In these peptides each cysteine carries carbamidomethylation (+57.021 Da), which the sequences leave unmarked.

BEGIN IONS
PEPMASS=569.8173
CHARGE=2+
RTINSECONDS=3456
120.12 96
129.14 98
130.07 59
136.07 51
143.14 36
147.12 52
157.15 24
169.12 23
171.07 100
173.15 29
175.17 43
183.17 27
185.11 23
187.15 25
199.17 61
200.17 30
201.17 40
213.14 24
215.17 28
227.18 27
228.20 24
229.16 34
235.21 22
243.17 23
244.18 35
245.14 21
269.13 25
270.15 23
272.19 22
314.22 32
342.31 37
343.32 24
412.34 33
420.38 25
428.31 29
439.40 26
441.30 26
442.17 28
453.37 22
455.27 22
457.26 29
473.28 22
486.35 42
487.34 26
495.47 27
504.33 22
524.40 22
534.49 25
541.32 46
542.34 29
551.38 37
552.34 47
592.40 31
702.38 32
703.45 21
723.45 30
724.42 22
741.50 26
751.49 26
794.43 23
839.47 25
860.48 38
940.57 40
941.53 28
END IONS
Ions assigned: y1 +Q at 147.12; y4 +HMA at 486.35; y8 at 940.57; b2 +VV at 199.17; b3 +D at 314.22; y1-H2O at 129.14; a2 at 171.07; y8 13C at 941.53
Suggested sequence: VVDLLLHMAQ (confidence 0.90)
Chemical formula: C51H87N13O14S
Calculated monoisotopic mass: 1137.6216 Da
Error: -1.4 ppm
Intensity explained: 21%
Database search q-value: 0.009
Protein's organism: Exaiptasia diaphana
Observed mass: 1137.620 Da

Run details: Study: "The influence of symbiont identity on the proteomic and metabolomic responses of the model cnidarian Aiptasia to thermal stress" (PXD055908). The biological material was derived from Exaiptasia diaphana. The study asks how the identity of the dinoflagellate symbiont (native Breviolum minutum versus non-native Symbiodinium microadriaticum or Durusdinium trenchii) shapes the host proteome and metabolome response of the anemone Aiptasia to heat stress. Inoculated anemones were kept at control temperature or ramped to 32 °C, with 5 replicate jars per symbiont and temperature, and the host fraction was analysed. Sample conditions: material: host tissue fraction (symbionts removed). Digestion enzyme: trypsin. Instrument = Orbitrap Fusion Lumos; fragmentation = HCD. The fragment scans are low resolution (about ±0.5 m/z).